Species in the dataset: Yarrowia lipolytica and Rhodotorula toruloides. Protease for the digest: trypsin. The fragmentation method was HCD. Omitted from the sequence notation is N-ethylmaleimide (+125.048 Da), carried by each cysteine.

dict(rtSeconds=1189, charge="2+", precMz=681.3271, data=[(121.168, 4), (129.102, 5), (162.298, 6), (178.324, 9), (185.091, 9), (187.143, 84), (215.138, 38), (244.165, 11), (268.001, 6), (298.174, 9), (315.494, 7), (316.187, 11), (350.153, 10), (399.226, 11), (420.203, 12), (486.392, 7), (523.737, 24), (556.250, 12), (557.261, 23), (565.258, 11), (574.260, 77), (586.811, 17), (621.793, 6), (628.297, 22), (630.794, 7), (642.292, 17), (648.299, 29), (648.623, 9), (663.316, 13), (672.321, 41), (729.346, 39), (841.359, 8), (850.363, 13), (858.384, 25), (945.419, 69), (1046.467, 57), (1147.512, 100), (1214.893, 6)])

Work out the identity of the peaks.
420.203 → y3
557.261 → y4
628.297 → y5
729.346 → y6
858.384 → y7
945.419 → y8
1046.467 → y9
523.737 → y9(2+)
1147.512 → y10
574.260 → y10(2+)
215.138 → b2
316.187 → b3
841.359 → y7-17
565.258 → y10-18(2+)
621.793 → y11-18(2+)
298.174 → b3-18
399.226 → b4-18
187.143 → a2
672.321 → parent-18(2+)

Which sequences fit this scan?
TLTTSETAHNMR - very high

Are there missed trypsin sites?
None.

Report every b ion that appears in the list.
b2 and b3.